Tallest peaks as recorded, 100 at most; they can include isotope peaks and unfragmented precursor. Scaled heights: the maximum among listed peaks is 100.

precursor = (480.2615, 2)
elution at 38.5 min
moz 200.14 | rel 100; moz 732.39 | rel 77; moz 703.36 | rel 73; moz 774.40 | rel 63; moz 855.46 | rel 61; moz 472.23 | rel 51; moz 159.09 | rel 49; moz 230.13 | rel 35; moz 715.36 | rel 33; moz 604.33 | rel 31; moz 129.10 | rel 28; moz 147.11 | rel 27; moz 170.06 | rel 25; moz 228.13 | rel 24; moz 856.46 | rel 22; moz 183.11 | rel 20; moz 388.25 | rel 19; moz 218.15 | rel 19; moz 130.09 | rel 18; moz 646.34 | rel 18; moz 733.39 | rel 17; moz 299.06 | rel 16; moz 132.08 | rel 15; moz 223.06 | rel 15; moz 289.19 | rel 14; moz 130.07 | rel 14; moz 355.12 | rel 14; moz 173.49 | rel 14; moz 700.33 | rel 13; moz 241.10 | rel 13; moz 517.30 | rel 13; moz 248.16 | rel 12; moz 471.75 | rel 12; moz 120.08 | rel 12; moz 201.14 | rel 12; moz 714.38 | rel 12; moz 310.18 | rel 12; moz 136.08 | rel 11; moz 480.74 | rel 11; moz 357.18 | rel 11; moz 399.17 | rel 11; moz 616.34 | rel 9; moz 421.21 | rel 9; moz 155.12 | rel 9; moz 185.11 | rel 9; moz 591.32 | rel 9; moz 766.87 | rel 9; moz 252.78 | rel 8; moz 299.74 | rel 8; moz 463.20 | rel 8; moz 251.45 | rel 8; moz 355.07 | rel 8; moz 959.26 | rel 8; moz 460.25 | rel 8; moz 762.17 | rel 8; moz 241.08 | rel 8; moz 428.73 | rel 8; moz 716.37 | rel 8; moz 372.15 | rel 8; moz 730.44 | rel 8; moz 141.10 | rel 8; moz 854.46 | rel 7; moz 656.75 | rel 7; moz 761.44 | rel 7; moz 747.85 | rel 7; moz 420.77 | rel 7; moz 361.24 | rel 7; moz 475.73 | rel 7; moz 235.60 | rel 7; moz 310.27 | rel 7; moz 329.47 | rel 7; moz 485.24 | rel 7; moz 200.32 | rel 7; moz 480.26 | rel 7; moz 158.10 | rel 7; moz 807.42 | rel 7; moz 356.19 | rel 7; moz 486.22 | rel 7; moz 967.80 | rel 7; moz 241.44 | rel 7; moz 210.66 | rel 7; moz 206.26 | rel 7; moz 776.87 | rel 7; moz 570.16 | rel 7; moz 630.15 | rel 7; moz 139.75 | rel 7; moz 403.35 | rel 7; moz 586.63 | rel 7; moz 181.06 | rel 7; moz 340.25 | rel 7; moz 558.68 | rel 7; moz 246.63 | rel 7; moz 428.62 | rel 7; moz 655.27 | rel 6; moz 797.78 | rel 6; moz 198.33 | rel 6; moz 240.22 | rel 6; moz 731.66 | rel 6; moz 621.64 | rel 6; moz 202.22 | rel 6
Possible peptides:
  NLQNEITK (98%)
Monoisotopic mass: 958.5084 Da
Mass error: +0.1 ppm
Intensity explained: 31%
Bond coverage: 5 of 7
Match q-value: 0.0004
Protein: Coatomer subunit alpha (CHLRE_13g565850v5, A0A2K3CZA0)
Precursor neutral mass: 958.508 Da
Marked peaks: 147.11 y_1; 248.16 y_2; 361.24 y_3; 604.33 y_5; 732.39 y_6; 228.13 b_2; 356.19 b_3; 129.10 y_1-H2O; 130.09 y_1-NH3; 714.38 y_6-H2O; 715.36 y_6-NH3; 200.14 a_2; 471.75 precursor-NH3 2+; 480.26 precursor 2+; 357.18 internal NEI; 372.15 internal QNE; 485.24 internal LQNE; 201.14 a_2 isotope; 716.37 y_6-NH3 isotope; 733.39 y_6 isotope

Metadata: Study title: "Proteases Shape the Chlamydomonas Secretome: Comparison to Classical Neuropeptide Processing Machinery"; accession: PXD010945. Organism: Chlamydomonas reinhardtii. Conditions of this sample: material: soluble secretome of mating gametes; extract: SDS-PAGE gel slice, tryptic digest. For digestion, trypsin was used. Acquisition was done on Orbitrap Fusion.